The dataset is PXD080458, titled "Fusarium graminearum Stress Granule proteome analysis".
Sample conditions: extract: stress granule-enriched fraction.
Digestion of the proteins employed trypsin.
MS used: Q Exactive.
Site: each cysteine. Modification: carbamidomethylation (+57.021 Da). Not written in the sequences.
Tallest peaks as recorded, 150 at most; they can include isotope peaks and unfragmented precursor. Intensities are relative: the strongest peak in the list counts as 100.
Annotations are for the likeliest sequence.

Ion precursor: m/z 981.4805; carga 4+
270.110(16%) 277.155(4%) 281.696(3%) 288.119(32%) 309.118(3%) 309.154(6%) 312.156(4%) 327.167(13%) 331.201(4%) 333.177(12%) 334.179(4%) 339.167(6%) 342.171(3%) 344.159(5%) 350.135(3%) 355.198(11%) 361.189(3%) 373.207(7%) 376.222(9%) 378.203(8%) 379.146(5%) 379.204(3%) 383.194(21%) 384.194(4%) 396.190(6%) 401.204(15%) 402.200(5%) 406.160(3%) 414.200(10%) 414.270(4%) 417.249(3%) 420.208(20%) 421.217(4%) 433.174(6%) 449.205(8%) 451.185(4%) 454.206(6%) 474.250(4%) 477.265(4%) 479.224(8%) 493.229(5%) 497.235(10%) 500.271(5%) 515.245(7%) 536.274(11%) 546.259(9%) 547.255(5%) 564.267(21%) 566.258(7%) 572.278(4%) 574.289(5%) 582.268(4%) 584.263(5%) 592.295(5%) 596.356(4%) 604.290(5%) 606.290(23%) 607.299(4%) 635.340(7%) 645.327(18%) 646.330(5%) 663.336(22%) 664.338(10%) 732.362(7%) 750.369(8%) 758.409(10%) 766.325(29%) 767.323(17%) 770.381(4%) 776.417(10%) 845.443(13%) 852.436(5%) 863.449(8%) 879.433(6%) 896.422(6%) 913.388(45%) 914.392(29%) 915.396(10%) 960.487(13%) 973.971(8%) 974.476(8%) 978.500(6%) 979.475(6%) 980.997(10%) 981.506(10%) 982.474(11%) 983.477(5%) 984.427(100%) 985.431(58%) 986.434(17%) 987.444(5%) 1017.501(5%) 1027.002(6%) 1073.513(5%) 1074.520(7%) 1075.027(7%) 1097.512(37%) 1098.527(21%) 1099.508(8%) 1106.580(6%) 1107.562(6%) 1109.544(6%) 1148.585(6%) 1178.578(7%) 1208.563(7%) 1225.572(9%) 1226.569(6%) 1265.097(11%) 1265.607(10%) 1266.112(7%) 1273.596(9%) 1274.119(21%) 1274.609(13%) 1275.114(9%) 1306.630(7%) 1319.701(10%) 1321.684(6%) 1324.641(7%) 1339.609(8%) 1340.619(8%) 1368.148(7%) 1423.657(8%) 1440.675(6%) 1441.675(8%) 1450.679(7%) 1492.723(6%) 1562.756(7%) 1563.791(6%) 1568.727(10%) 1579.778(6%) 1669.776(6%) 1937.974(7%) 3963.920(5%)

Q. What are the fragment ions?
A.
- y3, 333.177
- y4, 420.208
- y5, 606.290
- y6, 766.325
- y7, 913.388
- y8, 984.427
- y9, 1097.512
- y10, 1225.572
- y11, 1339.609
- y12, 1440.675
- y13, 1568.727
- y22^2, 1273.596
- b3, 288.119
- b4, 401.204
- b5, 564.267
- b6, 663.336
- b7, 776.417
- b8, 863.449
- y4-H2O, 402.200
- y10-H2O^2, 604.290
- y22-NH3^2, 1265.097
- b3-H2O, 270.110
- b4-H2O, 383.194
- b5-H2O, 546.259
- b6-H2O, 645.327
- b7-H2O, 758.409
- b8-H2O, 845.443
- a4, 373.207
- a5, 536.274
- a6, 635.340
- internal IY, 277.155
- internal PTQ-H2O, 309.154
- internal PTQ, 327.167
- internal QQS, 344.159
- internal IYV, 376.222
- internal TIY, 378.203
- internal AFC, 379.146
- internal SPTQ, 414.200
- internal STHQ, 454.206
- internal DTIY, 493.229
- internal PTQST, 515.245
- internal PISTHQ, 664.338
- y3 13C, 334.179
- internal TIY 13C, 379.204
- b4-H2O 13C, 384.194
- y5 13C, 607.299
- b6-H2O 13C, 646.330
- y6 13C, 767.323
- y7 13C, 914.392
- y7 13C2, 915.396
- y8 13C, 985.431
- y8 13C2, 986.434
- y8 13C3, 987.444
- y10 13C, 1226.569
- y22-NH3^2 13C, 1265.607
- y22-NH3^2 13C2, 1266.112
- y11 13C, 1340.619
- y12 13C, 1441.675

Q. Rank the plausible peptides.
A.
- ADTIYVLSPTQSTPISTHQQSVQTNQIAFCWSGEK [0.99]

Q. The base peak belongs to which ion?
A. m/z: 984.427 | Ion: y8 | Description: the last 8 residues (AFCWSGEK), charge 1+

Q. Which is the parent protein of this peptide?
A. Uncharacterized protein (FUG_LOCUS580565, A0A2H3GCK4, Gibberella zeae), residues 146 to 180.

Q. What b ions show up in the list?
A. b3, b4, b5, b6, b7 and b8.

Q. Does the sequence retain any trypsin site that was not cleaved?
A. No, none.